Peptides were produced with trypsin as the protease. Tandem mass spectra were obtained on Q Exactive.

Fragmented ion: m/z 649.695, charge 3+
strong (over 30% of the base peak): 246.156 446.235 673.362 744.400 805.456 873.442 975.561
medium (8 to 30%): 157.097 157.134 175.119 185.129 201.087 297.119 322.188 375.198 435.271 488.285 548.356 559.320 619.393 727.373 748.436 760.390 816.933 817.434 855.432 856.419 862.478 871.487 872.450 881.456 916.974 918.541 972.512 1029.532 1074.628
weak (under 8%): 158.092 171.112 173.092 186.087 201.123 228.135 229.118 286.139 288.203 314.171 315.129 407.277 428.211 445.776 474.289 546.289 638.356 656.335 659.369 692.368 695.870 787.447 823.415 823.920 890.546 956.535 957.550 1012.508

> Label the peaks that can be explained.
175.119: y1
246.156: y2
375.198: y3
446.235: y4
559.320: y5
673.362: y6
744.400: y7
873.442: y8
972.512: y9
1029.532: y10
185.129: b2
322.188: b3
435.271: b4
548.356: b5
619.393: b6
748.436: b7
805.456: b8
918.541: b9
975.561: b10
488.285: b10^2+
1074.628: b11
158.092: y1-NH3
656.335: y6-NH3
727.373: y7-NH3
855.432: y8-H2O
856.419: y8-NH3
1012.508: y10-NH3
787.447: b8-H2O
957.550: b10-H2O
157.134: a2
407.277: a4
890.546: a9
157.097: int(GV)
171.112: int(GL)
173.092: int(AE-CO)
186.087: int(AN)
201.087: int(AE)
201.123: int(VE-CO)
228.135: int(NL)
229.118: int(VE)
286.139: int(GVE)
297.119: int(EAN-H2O)
314.171: int(LAE)
315.129: int(EAN)
428.211: int(EANL)

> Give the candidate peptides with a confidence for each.
LAHILAEGLGVEANLAEAR - near certain, 99%